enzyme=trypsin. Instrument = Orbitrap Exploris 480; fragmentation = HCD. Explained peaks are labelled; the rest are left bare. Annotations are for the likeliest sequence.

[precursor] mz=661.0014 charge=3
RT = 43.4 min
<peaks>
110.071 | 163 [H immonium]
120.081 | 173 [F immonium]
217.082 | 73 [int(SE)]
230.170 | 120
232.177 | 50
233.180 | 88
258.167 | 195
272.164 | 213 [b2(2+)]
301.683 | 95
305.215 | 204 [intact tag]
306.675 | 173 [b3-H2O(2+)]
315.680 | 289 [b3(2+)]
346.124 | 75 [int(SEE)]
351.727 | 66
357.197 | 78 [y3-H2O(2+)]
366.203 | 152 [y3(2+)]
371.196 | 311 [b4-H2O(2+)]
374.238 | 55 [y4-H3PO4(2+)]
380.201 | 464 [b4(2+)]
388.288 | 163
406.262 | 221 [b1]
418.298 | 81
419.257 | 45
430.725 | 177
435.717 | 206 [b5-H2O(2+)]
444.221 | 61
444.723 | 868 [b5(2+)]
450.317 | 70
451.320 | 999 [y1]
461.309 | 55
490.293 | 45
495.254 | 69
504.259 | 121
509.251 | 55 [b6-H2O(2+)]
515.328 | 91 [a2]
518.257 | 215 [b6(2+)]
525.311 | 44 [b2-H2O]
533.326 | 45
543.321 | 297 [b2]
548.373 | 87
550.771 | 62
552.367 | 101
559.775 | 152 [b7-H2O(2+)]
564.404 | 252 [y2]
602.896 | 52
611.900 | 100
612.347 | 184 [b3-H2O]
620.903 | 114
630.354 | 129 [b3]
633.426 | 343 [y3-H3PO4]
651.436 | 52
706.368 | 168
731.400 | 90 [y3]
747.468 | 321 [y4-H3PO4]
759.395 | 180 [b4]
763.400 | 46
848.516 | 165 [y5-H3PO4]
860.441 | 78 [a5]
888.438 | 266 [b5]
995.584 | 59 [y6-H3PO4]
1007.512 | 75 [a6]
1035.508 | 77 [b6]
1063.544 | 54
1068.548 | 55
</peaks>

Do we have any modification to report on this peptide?
Yes, specifically a TMTpro tag on the N-terminus, phosphorylation on S9 and a TMTpro tag on K11.

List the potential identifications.
[TMTpro]-THSEEFTNS[Phospho]LK[TMTpro]
ID confidence: highly likely, 95%
Next best: [TMTpro]-THSEEFT[Phospho]NSLK[TMTpro], less likely, 5%